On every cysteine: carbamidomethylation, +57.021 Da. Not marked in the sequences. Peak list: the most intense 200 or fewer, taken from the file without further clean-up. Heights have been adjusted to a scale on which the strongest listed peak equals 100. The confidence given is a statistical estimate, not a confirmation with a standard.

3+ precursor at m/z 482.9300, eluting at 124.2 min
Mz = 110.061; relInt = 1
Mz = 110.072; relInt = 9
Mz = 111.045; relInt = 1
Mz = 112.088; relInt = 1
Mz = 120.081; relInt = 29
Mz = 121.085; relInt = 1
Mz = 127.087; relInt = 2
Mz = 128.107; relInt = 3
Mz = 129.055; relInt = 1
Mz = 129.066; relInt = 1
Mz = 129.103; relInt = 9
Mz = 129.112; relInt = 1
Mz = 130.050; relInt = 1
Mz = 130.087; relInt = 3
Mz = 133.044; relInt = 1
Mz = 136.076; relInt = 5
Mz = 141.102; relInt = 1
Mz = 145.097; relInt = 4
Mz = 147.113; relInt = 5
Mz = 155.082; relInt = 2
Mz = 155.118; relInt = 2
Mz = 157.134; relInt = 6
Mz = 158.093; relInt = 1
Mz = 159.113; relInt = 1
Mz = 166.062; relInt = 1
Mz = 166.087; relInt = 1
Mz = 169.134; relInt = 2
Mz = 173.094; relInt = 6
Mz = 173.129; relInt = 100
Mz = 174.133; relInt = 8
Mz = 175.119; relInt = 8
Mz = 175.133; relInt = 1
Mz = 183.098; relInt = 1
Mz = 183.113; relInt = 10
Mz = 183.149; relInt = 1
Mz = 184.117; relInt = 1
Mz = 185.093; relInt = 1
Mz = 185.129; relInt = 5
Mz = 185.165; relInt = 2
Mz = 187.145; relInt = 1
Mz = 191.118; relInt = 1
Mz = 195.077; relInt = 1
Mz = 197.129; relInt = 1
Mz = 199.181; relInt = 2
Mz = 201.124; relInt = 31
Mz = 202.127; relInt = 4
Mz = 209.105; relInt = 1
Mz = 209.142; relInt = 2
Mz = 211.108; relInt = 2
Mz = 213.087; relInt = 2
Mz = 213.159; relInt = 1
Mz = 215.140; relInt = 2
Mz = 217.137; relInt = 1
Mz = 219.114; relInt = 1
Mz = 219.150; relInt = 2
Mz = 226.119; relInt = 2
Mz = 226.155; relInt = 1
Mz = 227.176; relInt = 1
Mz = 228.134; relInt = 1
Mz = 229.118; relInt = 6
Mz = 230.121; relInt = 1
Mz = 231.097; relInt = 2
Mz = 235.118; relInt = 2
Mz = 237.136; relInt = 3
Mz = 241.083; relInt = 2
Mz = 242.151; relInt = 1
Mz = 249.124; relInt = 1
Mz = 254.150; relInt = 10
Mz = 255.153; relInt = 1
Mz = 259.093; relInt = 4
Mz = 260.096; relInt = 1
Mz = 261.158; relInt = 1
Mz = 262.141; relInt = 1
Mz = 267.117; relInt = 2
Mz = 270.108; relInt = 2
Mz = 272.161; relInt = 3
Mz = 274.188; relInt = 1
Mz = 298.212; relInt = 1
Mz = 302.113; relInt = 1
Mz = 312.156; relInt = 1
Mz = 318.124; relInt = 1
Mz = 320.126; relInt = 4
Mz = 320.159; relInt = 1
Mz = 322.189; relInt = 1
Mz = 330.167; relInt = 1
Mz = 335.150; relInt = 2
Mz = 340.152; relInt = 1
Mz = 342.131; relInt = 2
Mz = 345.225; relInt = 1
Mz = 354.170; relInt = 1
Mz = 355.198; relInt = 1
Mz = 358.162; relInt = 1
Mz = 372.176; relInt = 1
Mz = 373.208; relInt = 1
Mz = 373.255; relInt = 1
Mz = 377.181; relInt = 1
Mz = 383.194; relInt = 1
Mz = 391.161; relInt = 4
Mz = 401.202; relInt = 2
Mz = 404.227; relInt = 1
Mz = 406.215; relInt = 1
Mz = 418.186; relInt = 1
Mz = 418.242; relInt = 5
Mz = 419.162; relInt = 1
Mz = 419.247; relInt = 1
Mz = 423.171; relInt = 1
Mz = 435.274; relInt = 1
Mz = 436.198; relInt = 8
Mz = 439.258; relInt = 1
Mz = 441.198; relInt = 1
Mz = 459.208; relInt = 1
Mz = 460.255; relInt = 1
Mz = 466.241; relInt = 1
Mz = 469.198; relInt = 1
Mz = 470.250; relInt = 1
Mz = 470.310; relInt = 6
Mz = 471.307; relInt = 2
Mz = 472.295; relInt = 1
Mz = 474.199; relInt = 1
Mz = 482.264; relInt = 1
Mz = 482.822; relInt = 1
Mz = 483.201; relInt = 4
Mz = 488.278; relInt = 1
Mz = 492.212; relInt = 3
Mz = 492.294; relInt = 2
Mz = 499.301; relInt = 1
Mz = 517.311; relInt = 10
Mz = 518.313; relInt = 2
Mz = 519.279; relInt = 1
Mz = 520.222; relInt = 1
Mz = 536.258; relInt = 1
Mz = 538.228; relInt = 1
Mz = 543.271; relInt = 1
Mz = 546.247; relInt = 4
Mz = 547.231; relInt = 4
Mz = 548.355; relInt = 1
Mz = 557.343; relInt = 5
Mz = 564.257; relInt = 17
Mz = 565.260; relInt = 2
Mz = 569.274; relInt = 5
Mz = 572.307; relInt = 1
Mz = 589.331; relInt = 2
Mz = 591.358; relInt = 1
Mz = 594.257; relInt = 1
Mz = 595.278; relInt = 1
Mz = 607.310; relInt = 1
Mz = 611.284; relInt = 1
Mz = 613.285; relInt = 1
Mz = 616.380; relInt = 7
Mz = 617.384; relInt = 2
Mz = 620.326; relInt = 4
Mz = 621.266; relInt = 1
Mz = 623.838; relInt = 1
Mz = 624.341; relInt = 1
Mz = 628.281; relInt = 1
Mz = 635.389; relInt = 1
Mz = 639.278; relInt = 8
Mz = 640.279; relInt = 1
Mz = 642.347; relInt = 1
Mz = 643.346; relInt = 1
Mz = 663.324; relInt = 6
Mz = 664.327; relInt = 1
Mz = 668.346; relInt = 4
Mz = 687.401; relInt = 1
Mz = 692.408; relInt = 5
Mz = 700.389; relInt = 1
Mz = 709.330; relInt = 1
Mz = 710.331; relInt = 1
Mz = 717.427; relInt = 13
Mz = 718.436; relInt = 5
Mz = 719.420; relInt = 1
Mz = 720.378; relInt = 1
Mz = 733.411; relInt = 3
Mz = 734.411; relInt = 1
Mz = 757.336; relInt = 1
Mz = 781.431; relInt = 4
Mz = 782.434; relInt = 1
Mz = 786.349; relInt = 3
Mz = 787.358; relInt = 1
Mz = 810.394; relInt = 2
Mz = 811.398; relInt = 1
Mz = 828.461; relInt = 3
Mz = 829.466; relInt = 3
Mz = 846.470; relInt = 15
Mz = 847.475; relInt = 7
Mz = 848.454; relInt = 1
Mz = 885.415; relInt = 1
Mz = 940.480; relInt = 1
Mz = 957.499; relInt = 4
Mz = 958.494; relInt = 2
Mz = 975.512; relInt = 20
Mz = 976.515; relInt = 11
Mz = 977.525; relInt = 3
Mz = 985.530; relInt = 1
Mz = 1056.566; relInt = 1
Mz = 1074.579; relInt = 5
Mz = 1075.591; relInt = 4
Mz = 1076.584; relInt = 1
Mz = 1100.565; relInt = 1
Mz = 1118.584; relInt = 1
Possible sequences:
* SLATVEETVVRDK (0.90)
PTMs: none; Molecular formula: C61H107N17O23; Theoretical neutral mass: 1445.7726 Da; Mass error: -3.0 ppm; Matched intensity: 57%; Bond coverage: 11 of 12; Protein match: Serine/threonine-protein phosphatase 2A 65 kDa regulatory subunit A alpha isoform (PPP2R1A, P30153); Location: 95-107; Species: Homo sapiens; Precursor neutral mass: 1445.768 Da; Order taken from the database: S1-L2
Annotation: 147.113 y1+ | 262.141 y2+ | 418.242 y3+ | 517.311 y4+ | 616.380 y5+ | 717.427 y6+ | 846.470 y7+ | 975.512 y8+ | 1074.579 y9+ | 623.838 y11++ | 201.124 b2+ | 272.161 b3+ | 373.208 b4+ | 129.103 y1-H2O+ | 130.087 y1-NH3+ | 499.301 y4-H2O+ | 828.461 y7-H2O+ | 957.499 y8-H2O+ | 1056.566 y9-H2O+ | 183.113 b2-H2O+ | 254.150 b3-H2O+ | 355.198 b4-H2O+ | 173.129 a2+ | 145.097 int. AT-CO | 155.082 int. AT-H2O | 157.134 int. LA-CO | 173.094 int. AT | 185.129 int. LA | 211.108 int. VE-H2O | 213.087 int. ET-H2O | 229.118 int. VE | 231.097 int. ET | 241.083 int. EE-H2O | 259.093 int. EE | 312.156 int. TVE-H2O | 330.167 int. TVE | 340.152 int. VEE-H2O | 358.162 int. VEE | 401.202 int. ATVE | 459.208 int. TVEE | 112.088 immonium R-NH3 | 174.133 a2+ iso1 | 184.117 b2-H2O+ iso1 | 202.127 b2+ iso1 | 230.121 int. VE iso1 | 255.153 b3-H2O+ iso1 | 260.096 int. EE iso1 | 419.247 y3+ iso1 | 518.313 y4+ iso1 | 617.384 y5+ iso1 | 624.341 y11++ iso1 | 718.436 y6+ iso1 | 847.475 y7+ iso1 | 958.494 y8-H2O+ iso1 | 976.515 y8+ iso1 | 977.525 y8+ iso2 | 1075.591 y9+ iso1 | 1076.584 y9+ iso2

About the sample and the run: The sample originates from Homo sapiens. The sample: strain: HEK293T; material: cells; method: Q Exactive, data-dependent MS/MS. The fragments were produced by HCD.